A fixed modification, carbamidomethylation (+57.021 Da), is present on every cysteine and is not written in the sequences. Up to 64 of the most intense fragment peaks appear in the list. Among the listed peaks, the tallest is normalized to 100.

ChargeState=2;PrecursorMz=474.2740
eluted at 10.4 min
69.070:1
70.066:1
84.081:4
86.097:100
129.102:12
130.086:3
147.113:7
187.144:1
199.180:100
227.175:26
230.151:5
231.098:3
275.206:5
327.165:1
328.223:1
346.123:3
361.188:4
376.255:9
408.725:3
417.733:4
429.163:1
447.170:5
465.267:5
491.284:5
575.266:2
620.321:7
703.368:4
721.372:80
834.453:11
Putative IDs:
  IITEDTKK, probability 99%
Explained intensity: 98%
Cleavages seen: 7 of 7
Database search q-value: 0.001
Measured neutral mass: 946.533 Da
Residues whose order the peaks leave open: none
Ion assignments:
* 84.081 = K-17 immonium
* 86.097 = L/I immonium
* 129.102 = y1-18
* 130.086 = y1-17
* 147.113 = y1
* 199.180 = a2
* 227.175 = b2
* 230.151 = int. TK
* 231.098 = int. TE
* 275.206 = y2
* 328.223 = b3
* 346.123 = int. TED
* 361.188 = y6(2+)
* 376.255 = y3
* 408.725 = y7-18(2+)
* 417.733 = y7(2+)
* 447.170 = int. TEDT
* 465.267 = p-18(2+)
* 491.284 = y4
* 620.321 = y5
* 703.368 = y6-18
* 721.372 = y6
* 834.453 = y7

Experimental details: Enzyme used for proteolysis: trypsin.